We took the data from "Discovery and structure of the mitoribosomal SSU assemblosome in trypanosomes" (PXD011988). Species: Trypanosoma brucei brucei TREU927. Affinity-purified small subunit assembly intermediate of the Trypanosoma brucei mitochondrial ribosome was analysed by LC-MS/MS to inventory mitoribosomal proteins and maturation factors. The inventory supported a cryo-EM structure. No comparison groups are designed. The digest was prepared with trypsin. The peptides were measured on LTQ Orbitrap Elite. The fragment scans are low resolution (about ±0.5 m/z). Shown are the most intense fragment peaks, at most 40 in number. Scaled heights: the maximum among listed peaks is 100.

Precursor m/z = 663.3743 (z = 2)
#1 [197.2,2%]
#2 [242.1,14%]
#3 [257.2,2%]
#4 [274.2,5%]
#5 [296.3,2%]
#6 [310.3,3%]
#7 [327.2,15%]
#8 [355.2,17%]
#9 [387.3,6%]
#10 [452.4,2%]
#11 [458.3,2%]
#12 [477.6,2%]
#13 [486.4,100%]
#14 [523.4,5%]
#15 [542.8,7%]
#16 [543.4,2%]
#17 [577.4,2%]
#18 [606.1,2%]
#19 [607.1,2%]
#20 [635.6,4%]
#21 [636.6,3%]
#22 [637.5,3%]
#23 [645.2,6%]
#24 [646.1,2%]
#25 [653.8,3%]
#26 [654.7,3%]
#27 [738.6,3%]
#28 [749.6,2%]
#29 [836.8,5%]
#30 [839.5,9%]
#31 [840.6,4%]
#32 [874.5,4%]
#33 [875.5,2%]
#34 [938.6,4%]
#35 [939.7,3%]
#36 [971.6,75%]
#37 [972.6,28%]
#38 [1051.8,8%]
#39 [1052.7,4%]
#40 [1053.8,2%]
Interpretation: AGLLPPSLTQNSK 0.90
Chemical formula: C58H100N16O19
Error: -0.8 ppm
Bonds covered: 4 of 12
Organism: Trypanosoma brucei
Measured neutral mass: 1324.734 Da
Order taken from the database: A1-L3, P6-L8, T9-K13
Assigned peaks:
#1 [197.2,2%] <?>
#2 [242.1,14%] <b3>
#3 [257.2,2%] <?>
#4 [274.2,5%] <?>
#5 [296.3,2%] <?>
#6 [310.3,3%] <?>
#7 [327.2,15%] <a4>
#8 [355.2,17%] <b4>
#9 [387.3,6%] <?>
#10 [452.4,2%] <b5>
#11 [458.3,2%] <?>
#12 [477.6,2%] <?>
#13 [486.4,100%] <y9²⁺>
#14 [523.4,5%] <?>
#15 [542.8,7%] <y10²⁺>
#16 [543.4,2%] <?>
#17 [577.4,2%] <y5>
#18 [606.1,2%] <?>
#19 [607.1,2%] <?>
#20 [635.6,4%] <?>
#21 [636.6,3%] <?>
#22 [637.5,3%] <?>
#23 [645.2,6%] <?>
#24 [646.1,2%] <?>
#25 [653.8,3%] <?>
#26 [654.7,3%] <?>
#27 [738.6,3%] <?>
#28 [749.6,2%] <?>
#29 [836.8,5%] <?>
#30 [839.5,9%] <?>
#31 [840.6,4%] <?>
#32 [874.5,4%] <y8>
#33 [875.5,2%] <y8 M+1>
#34 [938.6,4%] <?>
#35 [939.7,3%] <?>
#36 [971.6,75%] <y9>
#37 [972.6,28%] <y9 M+1>
#38 [1051.8,8%] <?>
#39 [1052.7,4%] <?>
#40 [1053.8,2%] <?>